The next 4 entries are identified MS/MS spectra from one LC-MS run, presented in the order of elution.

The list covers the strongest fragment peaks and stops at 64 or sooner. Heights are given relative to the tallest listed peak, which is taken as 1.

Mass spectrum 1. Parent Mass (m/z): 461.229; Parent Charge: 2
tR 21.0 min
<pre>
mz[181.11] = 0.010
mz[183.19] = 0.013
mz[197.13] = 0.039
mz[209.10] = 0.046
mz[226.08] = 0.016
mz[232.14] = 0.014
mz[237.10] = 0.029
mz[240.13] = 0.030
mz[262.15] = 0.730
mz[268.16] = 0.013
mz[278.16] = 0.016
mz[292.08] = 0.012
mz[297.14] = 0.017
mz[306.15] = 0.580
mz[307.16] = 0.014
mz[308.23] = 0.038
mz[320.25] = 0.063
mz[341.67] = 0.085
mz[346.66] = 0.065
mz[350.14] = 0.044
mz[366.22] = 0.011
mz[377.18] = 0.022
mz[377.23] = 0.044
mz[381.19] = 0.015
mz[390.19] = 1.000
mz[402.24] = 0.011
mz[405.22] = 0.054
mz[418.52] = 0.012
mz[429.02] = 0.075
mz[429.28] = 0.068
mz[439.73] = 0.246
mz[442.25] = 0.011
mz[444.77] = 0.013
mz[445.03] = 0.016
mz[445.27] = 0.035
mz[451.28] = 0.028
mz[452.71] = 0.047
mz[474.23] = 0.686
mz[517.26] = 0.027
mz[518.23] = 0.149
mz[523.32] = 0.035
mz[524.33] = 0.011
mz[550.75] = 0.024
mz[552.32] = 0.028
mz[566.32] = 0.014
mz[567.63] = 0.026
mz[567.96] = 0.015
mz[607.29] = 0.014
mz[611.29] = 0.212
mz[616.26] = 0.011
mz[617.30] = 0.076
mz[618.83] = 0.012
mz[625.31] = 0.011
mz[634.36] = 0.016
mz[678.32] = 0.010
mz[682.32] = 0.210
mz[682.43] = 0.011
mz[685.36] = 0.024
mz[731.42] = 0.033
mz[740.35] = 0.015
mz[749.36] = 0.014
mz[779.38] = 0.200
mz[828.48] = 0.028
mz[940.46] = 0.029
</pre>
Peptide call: (+43.01)-VPAHPDSR
Posterior probability: 99%
Modifications: carbamylation on the N-terminus
Molecular formula: C38H60N14O13
Backbone bonds with an ion: 6 of 7
Protein: Probable cytosolic iron-sulfur protein assembly protein CIAO1 (CIAO1, O76071)
Residues: 11-18
Order not shown by the fragments: S7-R8
Fragment annotation:
181.11: int. AH-CO
209.10: int. AH
240.13: b2
262.15: y2
297.14: y5-H2O++
306.15: y5++
341.67: y6++
350.14: int. HPD
377.18: y3
381.19: y7-H2O++
390.19: y7++
452.71: parent-NH3++
474.23: y4
518.23: int. PAHPD
611.29: y5
682.32: y6
779.38: y7

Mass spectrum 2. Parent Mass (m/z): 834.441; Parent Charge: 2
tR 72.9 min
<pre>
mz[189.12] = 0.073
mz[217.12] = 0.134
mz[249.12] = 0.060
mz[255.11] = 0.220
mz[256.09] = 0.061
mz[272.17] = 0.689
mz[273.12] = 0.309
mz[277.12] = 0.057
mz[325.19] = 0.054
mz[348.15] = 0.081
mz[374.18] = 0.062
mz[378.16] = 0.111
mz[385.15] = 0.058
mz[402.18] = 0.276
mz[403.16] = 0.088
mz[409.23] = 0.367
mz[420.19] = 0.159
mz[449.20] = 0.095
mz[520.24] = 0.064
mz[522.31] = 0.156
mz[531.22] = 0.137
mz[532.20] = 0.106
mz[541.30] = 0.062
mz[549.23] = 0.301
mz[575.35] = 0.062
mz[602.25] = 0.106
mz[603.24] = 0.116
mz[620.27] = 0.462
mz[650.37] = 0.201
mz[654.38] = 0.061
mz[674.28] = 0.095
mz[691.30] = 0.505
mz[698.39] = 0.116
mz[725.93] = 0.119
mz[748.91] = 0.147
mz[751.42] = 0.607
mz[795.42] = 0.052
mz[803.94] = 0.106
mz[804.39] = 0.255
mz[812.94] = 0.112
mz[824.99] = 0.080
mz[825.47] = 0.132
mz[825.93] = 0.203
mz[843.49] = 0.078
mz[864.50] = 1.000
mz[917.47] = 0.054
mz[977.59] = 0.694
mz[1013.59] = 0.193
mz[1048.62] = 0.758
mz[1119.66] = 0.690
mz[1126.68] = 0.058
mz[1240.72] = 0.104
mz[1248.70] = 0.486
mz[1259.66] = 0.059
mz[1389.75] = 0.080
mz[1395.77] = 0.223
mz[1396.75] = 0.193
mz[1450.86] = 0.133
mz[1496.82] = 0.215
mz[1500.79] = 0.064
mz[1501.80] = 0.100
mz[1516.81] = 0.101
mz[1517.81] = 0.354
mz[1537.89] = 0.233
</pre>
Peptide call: (+43.01)-QTFEAAILTQLHPR
Posterior probability: 99%
Modifications: carbamylation on the N-terminus
Molecular formula: C74H118N22O22
Backbone bonds with an ion: 12 of 13
Protein: Exosome complex component RRP41 (EXOSC4, Q9NPD3)
Residues: 105-118
Order not shown by the fragments: P13-R14
Fragment annotation:
249.12: int. TF
255.11: b2-H2O
256.09: b2-NH3
272.17: y2
273.12: b2
277.12: int. FE
348.15: int. FEA
378.16: int. TFE
402.18: b3-H2O
403.16: b3-NH3
409.23: y3
420.19: b3
449.20: int. TFEA
522.31: y4
531.22: b4-H2O
532.20: b4-NH3
549.23: b4
602.25: b5-H2O
603.24: b5-NH3
620.27: b5
650.37: y5
674.28: b6-NH3
691.30: b6
698.39: y12++
748.91: y13++
751.42: y6
804.39: b7
825.93: parent-NH3++
864.50: y7
917.47: b8
977.59: y8
1048.62: y9
1119.66: y10
1248.70: y11
1259.66: b11
1395.77: y12
1496.82: y13

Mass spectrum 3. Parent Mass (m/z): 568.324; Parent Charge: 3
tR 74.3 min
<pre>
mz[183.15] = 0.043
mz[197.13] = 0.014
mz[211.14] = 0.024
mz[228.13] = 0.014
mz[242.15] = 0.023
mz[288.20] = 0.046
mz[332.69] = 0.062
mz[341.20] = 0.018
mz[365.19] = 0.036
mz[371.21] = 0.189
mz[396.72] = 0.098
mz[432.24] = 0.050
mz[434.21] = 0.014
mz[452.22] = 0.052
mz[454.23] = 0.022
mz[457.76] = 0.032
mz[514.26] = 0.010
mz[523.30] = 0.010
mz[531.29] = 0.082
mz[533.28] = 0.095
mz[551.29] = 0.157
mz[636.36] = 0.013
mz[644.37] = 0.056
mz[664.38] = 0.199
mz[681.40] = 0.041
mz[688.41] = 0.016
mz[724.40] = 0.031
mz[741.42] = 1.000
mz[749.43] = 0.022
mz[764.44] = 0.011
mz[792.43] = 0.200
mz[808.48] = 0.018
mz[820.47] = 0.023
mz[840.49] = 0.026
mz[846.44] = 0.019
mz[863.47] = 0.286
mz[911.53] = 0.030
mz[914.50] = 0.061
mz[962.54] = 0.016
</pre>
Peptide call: (+43.01)-ALHSVLQAVPLNELR
Posterior probability: 99%
Modifications: carbamylation on the N-terminus
Molecular formula: C75H127N23O22
Backbone bonds with an ion: 11 of 14
Protein: 26S proteasome non-ATPase regulatory subunit 5 (PSMD5, Q16401)
Residues: 24-38
Order not shown by the fragments: A1-L2, N12-E13, L14-R15
Fragment annotation:
183.15: int. PL-CO
197.13: int. VP
211.14: int. PL
228.13: b2
242.15: int. LQ
288.20: y2
332.69: b6++
365.19: b3
371.21: y6++
396.72: b7++
432.24: b8++
434.21: b4-H2O
452.22: b4
454.23: int. PLNE
514.26: y4-NH3
523.30: a5
531.29: y4
533.28: b5-H2O
551.29: b5
644.37: y5
664.38: b6
724.40: y6-NH3
741.42: y6
764.44: a7
792.43: b7
840.49: y7
846.44: b8-NH3
863.47: b8
911.53: y8
962.54: b9

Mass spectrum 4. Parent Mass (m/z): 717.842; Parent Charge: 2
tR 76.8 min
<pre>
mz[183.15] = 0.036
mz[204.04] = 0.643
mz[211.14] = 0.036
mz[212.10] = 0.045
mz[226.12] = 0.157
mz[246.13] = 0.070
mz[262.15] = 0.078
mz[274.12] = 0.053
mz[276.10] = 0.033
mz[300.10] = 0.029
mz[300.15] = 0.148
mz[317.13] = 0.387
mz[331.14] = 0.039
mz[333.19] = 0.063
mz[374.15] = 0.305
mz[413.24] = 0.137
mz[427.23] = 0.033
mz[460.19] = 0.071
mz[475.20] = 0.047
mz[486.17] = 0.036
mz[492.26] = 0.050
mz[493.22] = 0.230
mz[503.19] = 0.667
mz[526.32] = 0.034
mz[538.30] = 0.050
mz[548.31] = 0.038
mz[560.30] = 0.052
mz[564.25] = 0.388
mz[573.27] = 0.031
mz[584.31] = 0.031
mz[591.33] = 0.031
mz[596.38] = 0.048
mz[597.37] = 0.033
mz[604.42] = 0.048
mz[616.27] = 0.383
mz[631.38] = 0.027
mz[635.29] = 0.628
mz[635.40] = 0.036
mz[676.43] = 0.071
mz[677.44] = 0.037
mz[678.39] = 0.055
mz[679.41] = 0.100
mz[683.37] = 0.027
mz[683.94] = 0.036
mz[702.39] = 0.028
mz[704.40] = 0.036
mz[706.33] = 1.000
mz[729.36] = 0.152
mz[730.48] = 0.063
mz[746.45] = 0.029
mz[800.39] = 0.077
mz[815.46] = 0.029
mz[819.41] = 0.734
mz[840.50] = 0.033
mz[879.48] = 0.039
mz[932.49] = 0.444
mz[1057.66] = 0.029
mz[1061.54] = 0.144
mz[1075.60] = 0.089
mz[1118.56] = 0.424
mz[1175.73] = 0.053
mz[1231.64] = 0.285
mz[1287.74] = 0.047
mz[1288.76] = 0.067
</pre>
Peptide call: (+43.01)-C(+57.02)LGELLAAAC(+57.02)ASR
Posterior probability: 99%
Modifications: carbamylation on the N-terminus, carbamidomethylation on C1 and carbamidomethylation on C10
Molecular formula: C57H99N19O20S2
Backbone bonds with an ion: 11 of 12
Protein: Suppressor APC domain-containing protein 2 (SAPCD2, Q86UD0)
Residues: 301-313
Order not shown by the fragments: S12-R13
Fragment annotation:
204.04: b1
262.15: y2
300.15: int. LGE
317.13: b2
333.19: y3
374.15: b3
413.24: int. LGEL
475.20: a4
493.22: y4
503.19: b4
564.25: y5
616.27: b5
635.29: y6
706.33: y7
729.36: b6
800.39: b7
819.41: y8
932.49: y9
1061.54: y10
1118.56: y11
1231.64: y12

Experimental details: Biological source: Homo sapiens. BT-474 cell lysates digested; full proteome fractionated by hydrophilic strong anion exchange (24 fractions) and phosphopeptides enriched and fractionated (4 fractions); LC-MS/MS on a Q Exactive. Proteins were cut into peptides with trypsin. Precursors were fragmented using HCD.